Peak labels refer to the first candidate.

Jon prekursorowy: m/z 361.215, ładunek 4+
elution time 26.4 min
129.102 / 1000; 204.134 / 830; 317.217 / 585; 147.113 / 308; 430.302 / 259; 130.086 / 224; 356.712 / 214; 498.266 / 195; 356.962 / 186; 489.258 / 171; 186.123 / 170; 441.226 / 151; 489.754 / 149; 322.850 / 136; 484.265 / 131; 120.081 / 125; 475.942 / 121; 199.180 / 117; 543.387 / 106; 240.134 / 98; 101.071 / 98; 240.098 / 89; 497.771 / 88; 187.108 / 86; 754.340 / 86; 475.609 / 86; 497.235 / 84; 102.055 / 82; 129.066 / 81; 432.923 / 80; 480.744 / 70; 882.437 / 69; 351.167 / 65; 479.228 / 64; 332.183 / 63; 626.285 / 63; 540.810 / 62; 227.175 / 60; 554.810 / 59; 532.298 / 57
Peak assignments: 147.11 [y1], 204.13 [y2], 317.22 [y3], 430.30 [y4], 543.39 [y5], 129.10 [y1-H2O], 130.09 [y1-NH3], 186.12 [y2-H2O], 187.11 [y2-NH3], 240.10 [b2-NH3], 497.24 [b4-NH3], 754.34 [b6-NH3], 882.44 [b7-NH3], 441.23 [b7-H2O^2], 497.77 [b8-H2O^2], 498.27 [b8-NH3^2], 101.07 [a1], 356.71 [prec-H2O^4], 199.18 [II-CO internal], 227.18 [II internal], 102.06 [immonium E], 356.96 [prec-H2O^4+i]
Potential peptides:
1) QQKEEQKIILGK [90%]
Mods: none | Share of listed intensity explained: 75% | Backbone bonds with an ion: 5 of 11

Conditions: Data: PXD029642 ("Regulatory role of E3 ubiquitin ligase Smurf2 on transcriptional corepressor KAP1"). organism=Homo sapiens. Recorded for this sample: strain: HEK293T; material: cells; genotype: FLAG-KAP1 overexpression. The peptides result from digestion with trypsin. The instrument was Q Exactive, and the fragmentation method was HCD.